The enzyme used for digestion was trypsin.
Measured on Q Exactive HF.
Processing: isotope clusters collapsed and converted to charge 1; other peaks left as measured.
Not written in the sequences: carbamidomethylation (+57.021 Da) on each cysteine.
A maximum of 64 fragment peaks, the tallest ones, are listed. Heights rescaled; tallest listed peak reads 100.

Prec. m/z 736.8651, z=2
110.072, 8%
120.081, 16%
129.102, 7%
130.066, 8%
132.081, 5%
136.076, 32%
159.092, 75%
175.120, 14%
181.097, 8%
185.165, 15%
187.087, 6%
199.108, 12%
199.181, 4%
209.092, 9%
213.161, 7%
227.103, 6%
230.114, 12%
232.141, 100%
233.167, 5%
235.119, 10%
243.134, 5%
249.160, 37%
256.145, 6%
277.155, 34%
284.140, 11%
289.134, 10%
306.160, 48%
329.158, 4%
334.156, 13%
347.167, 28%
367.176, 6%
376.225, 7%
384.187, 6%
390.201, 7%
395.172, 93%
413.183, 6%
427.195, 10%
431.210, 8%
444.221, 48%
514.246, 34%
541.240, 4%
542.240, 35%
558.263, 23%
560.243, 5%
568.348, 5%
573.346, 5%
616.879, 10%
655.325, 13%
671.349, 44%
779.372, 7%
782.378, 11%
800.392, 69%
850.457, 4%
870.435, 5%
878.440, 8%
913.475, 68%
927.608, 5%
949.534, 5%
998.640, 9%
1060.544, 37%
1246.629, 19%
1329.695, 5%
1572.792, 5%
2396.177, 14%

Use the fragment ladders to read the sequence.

The neutral mass is 1471.716 Da for the 2+ precursor at m/z 736.8651.

Reading the y ions from the C-terminus, with water plus a proton (19.018) as the start:
y1 175.120: +156.102 = R
y2 232.141: +57.021 = G
y3 347.167: +115.026 = a gap consistent with D
y4 444.221: +97.054 = P
y5 558.263: +114.042 = N
y6 671.349: +113.086 = L/I
y7 800.392: +129.043 = E
y8 913.475: +113.083 = L/I
y9 1060.544: +147.069 = F
y10 1246.629: +186.085 = W
Final y -> MH+: 226.09 = a gap consistent with E + P

b ladder, read from the N-terminal end, beginning with a proton (1.007):
b2 227.103: +226.096 = a gap consistent with E + P
b3 413.183: +186.080 = W

From these steps alone: (226.096 Da)WFLELNP(115.026 Da)GR. Read L as L or I.

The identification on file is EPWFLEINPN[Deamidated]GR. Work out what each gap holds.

Gap 226.096 -> EP (226.095)
Gap 115.026 -> N[Deamidated] (115.027)
The peptide's calculated mass is 1471.710 Da.

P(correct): 99%
Annotated peaks: imm(F) = 120.081, imm(W) = 159.092, y1 = 175.120, a2 = 199.108, b2-H2O = 209.092, b2 = 227.103, y2 = 232.141, int. LE = 243.134, int. PW-CO = 256.145, int. PW = 284.140, int. WF-CO = 306.160, y3-H2O = 329.158, int. WF = 334.156, y3 = 347.167, int. FLE = 390.201, b3-H2O = 395.172, b3 = 413.183, y4-NH3 = 427.195, int. PWF = 431.210, y4 = 444.221, y5-NH3 = 541.240, b4-H2O = 542.240, y5 = 558.263, b5-H2O = 655.325, y6 = 671.349, y7-H2O = 782.378, y7 = 800.392, y8 = 913.475, y9 = 1060.544, y10 = 1246.629